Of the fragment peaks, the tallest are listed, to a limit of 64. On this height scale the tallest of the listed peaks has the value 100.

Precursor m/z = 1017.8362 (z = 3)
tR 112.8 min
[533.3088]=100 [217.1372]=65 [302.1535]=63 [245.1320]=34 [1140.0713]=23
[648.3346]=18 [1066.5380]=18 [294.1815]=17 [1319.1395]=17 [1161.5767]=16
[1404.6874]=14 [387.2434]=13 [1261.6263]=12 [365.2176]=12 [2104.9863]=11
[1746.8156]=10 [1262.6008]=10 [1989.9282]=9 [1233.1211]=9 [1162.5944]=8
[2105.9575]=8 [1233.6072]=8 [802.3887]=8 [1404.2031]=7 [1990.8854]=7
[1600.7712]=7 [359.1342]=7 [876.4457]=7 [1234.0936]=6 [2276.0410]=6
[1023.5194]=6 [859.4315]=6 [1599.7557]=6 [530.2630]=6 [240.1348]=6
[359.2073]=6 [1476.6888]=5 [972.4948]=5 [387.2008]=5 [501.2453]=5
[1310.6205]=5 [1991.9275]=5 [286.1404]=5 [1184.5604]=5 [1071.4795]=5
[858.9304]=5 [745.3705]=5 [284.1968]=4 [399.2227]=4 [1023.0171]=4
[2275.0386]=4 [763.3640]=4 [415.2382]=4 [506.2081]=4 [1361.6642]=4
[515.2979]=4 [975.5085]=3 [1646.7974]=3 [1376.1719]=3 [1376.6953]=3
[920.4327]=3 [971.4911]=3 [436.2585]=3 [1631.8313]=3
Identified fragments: 533.3088 [y5], 217.1372 [a2], 302.1535 [b3], 245.1320 [b2], 1140.0713 [y21^2], 648.3346 [y6], 1066.5380 [y20^2], 294.1815 [y2], 1319.1395 [y24^2], 1161.5767 [y11], 387.2434 [a4], 1261.6263 [y23^2], 365.2176 [y3], 1233.1211 [y22^2], 802.3887 [y15^2], 359.1342 [DGW internal], 876.4457 [y8], 1023.5194 [y19^2 M+1], 859.4315 [y16^2 M+1], 530.2630 [b5], 240.1348 [PAA internal], 972.4948 [y18^2], 387.2008 [PAAF internal], 1310.6205 [y24-NH3^2], 286.1404 [GLD internal], 858.9304 [y16^2], 284.1968 [LGL internal], 399.2227 [LGLD internal], 1023.0171 [y19^2], 763.3640 [y7], 415.2382 [b4], 975.5085 [y9], 920.4327 [b8], 436.2585 [y4]
ID: MLGLDGWFSTNILGNRDGEVLDDPAAFK (high)
PTMs: none | Bonds covered: 20 of 27 | Protein: Myo-inositol-1-phosphate synthase (MXAN_0452, Q1DF51) | Residues: 264-291 | Neutral mass: 3050.487 Da | Order not shown by the fragments: M1-L2, N11-I12, G14-D17, G18-E19, F27-K28

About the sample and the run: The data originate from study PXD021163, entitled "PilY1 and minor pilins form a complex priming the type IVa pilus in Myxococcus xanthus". The sample analysed here came from Myxococcus xanthus DK 1622. Recorded for this sample: strain: DK1622 derivative. The proteins underwent trypsin digestion. The spectra were recorded on Q Exactive.